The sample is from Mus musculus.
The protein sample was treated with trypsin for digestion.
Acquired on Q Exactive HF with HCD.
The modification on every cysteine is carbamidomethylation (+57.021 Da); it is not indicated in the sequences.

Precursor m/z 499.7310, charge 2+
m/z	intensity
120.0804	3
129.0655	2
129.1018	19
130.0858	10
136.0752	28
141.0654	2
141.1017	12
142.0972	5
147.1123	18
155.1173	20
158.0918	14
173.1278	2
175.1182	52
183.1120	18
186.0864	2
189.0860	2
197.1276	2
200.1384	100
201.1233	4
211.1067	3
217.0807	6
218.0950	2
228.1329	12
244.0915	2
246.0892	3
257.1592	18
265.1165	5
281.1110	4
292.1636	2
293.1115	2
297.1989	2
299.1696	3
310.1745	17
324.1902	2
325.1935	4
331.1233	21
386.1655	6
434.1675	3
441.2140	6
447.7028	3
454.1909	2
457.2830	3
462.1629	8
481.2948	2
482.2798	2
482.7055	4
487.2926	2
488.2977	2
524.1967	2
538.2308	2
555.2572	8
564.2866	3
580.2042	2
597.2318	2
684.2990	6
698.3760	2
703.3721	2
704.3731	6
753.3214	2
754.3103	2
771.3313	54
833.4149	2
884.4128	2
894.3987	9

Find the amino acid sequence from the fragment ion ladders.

Precursor neutral mass is 997.447 Da (m/z 499.7310, charge state 2+).

y series (read from the C-terminus; start 19.018, water plus a proton):
y1 147.1123: +128.0945 = K
y2 310.1745: +163.0622 = Y
y3 441.2140: +131.0395 = M
y4 555.2572: +114.0432 = N
y5 684.2990: +129.0418 = E
y6 771.3313: +87.0323 = S
y7 884.4128: +113.0815 = L/I
Gap between the last y ion and the whole peptide (MH+): 114.04 = N

NISENMYK is the matched peptide, and its calculated mass is 997.454 Da. The ladders do not distinguish L from I.

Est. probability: 0.99
Assigned peaks: 129.1018 y1-18, 130.0858 y1-17, 136.0752 Imm-Y, 147.1123 y1, 173.1278 int(IS-28), 183.1120 int(IS-18), 189.0860 int(SE-28), 200.1384 a2, 201.1233 int(IS), 211.1067 b2-17, 217.0807 int(SE), 218.0950 int(NM-28), 228.1329 b2, 244.0915 int(EN), 246.0892 int(NM), 292.1636 y2-18, 310.1745 y2, 331.1233 int(SEN), 386.1655 y6^2, 441.2140 y3, 462.1629 int(SENM), 538.2308 y4-17, 555.2572 y4, 684.2990 y5, 753.3214 y6-18, 754.3103 y6-17, 771.3313 y6, 884.4128 y7